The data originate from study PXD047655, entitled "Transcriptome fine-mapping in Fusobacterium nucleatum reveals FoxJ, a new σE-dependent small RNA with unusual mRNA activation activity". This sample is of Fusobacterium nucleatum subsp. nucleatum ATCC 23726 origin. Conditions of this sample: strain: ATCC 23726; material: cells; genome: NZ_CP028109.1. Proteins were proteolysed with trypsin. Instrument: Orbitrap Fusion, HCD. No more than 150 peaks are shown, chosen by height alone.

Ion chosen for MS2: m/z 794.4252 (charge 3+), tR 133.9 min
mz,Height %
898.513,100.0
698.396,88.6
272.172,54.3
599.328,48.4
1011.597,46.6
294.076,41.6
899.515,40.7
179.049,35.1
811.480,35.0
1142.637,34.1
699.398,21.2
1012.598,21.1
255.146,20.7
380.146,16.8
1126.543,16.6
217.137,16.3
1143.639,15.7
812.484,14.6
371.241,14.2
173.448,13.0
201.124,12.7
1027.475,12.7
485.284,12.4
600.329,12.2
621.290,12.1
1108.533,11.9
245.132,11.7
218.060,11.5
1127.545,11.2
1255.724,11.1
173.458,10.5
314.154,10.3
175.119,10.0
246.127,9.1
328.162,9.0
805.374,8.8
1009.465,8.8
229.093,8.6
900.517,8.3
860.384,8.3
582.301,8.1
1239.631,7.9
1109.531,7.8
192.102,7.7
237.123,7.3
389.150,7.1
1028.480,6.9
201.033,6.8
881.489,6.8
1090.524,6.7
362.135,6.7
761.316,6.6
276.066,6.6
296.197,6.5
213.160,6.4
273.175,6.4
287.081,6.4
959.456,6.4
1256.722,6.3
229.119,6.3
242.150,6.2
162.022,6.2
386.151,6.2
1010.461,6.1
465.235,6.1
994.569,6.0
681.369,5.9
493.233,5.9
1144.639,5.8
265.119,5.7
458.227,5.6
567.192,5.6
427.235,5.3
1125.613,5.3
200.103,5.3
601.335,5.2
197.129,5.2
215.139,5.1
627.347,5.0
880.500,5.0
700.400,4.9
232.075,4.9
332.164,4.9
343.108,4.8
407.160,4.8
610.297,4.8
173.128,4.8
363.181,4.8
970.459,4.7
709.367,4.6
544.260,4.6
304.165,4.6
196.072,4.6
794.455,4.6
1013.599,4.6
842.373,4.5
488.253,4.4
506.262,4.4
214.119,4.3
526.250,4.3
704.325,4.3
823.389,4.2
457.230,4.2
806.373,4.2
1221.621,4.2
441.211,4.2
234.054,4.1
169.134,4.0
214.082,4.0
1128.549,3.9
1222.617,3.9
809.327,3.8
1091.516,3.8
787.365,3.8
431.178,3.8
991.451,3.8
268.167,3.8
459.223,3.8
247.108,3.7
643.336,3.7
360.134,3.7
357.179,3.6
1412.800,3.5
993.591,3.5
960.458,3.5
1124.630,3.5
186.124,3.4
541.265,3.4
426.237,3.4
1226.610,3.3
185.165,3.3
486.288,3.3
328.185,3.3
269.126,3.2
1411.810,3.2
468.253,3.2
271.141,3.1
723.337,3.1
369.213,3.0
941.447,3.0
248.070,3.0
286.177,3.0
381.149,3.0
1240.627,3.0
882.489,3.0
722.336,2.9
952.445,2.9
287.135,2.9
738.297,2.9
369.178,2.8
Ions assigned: 169.134 internal VP-CO | 173.128 internal LS-CO | 175.119 y1 | 185.165 internal VI-CO | 186.124 y3++ | 197.129 internal VP | 201.124 internal LS | 213.160 internal VI | 214.119 internal VN | 217.137 internal IM-CO | 229.093 internal NN | 229.119 internal DL | 237.123 a2 | 242.150 internal LQ | 245.132 internal IM | 247.108 b2-H2O | 255.146 y2-NH3 | 265.119 b2 | 272.172 y2 | 273.175 y2 isotope | 304.165 internal FGV | 314.154 internal MLS-H2O | 328.162 internal VNN | 332.164 internal MLS | 357.179 internal DLQ | 362.135 b3-H2O | 371.241 y3 | 380.146 b3 | 381.149 b3 isotope | 458.227 internal TDLQ | 465.235 a4 | 468.253 y4-NH3 | 485.284 y4 | 486.288 y4 isotope | 493.233 b4 | 582.301 y5-NH3 | 599.328 y5 | 600.329 y5 isotope | 601.335 y5 2nd isotope | 621.290 b5 | 681.369 y6-NH3 | 698.396 y6 | 699.398 y6 isotope | 700.400 y6 2nd isotope | 704.325 b6-H2O | 722.336 b6 | 805.374 b7-H2O | 806.373 b7-H2O isotope | 811.480 y7 | 812.484 y7 isotope | 823.389 b7 | 880.500 y8-H2O | 881.489 y8-NH3 | 882.489 y8-NH3 isotope | 898.513 y8 | 899.515 y8 isotope | 900.517 y8 2nd isotope | 952.445 b8-H2O | 970.459 b8 | 993.591 y9-H2O | 994.569 y9-NH3 | 1009.465 b9-H2O | 1010.461 b9-H2O isotope | 1011.597 y9 | 1012.598 y9 isotope | 1013.599 y9 2nd isotope | 1027.475 b9 | 1028.480 b9 isotope | 1108.533 b10-H2O | 1109.531 b10-H2O isotope | 1124.630 y10-H2O | 1125.613 y10-NH3 | 1126.543 b10 | 1127.545 b10 isotope | 1128.549 b10 2nd isotope | 1142.637 y10 | 1143.639 y10 isotope | 1144.639 y10 2nd isotope | 1221.621 b11-H2O | 1222.617 b11-H2O isotope | 1239.631 b11 | 1240.627 b11 isotope | 1255.724 y11 | 1256.722 y11 isotope | 1411.810 y13
Best hit: YTDLQTTFGVIMLSLVNNVPR
Posterior probability: 0.99
Modified residues: none | Elemental formula: C107H173N27O32S | Share of listed intensity explained: 73% | Bond coverage: 19 of 20 | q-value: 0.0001 | Source protein: DNA gyrase subunit A (gyrA, D5RE79) | Residues: 318-338 | Organism: Fusobacterium nucleatum | Observed mass: 2380.254 Da | Stretches of unproven order: Y1-T2
Likely interfering peptide: GC[Carbamidomethyl]SVEDIVVLTAITSAQAC[Carbamidomethyl]IDC[Carbamidomethyl] [z=3] - 179.049 y1 | 218.060 b2 | 294.076 y2 | 407.160 y3 | 567.192 y4 | 761.316 b7 | 860.384 b8 | 959.456 b9